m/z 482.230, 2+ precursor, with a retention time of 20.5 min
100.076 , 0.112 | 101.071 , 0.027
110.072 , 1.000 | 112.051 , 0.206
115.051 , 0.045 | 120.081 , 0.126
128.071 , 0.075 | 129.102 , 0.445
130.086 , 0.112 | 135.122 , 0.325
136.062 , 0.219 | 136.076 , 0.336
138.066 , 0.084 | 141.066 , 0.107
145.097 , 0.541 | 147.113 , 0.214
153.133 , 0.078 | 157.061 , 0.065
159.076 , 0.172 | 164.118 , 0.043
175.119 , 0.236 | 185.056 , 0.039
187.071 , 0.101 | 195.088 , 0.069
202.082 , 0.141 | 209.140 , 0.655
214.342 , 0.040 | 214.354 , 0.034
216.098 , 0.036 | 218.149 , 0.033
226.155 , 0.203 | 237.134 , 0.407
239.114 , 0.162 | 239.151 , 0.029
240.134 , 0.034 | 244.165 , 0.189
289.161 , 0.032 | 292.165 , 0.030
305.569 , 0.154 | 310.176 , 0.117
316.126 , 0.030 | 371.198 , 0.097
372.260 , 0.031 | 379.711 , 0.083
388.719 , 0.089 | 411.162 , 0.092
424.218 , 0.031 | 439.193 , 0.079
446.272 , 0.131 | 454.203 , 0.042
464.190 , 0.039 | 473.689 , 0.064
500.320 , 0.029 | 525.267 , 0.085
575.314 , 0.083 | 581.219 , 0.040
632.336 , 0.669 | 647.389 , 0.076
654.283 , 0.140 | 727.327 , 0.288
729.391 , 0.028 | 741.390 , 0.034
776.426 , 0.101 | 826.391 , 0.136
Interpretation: HVSDTNYK
Confidence in the match: 0.99
Share of listed intensity explained: 43%
Cleavages seen: 6 of 7
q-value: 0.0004
Order not fixed by the main ion series: S3-D4
What each peak is:
mz,ion
110.072,imm(H)
129.102,y1-H2O
130.086,y1-NH3
136.076,imm(Y)
147.113,y1
209.140,a2
237.134,b2
292.165,y2-H2O
310.176,y2
424.218,y3
439.193,b4
525.267,y4
654.283,b6
727.327,y6
826.391,y7

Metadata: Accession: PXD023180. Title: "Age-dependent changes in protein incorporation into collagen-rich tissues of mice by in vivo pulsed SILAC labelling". Sample from Mus musculus. The sample: treatment: pulsed SILAC heavy lysine diet. Digestion of the proteins employed trypsin. The peptide ions were fragmented by HCD.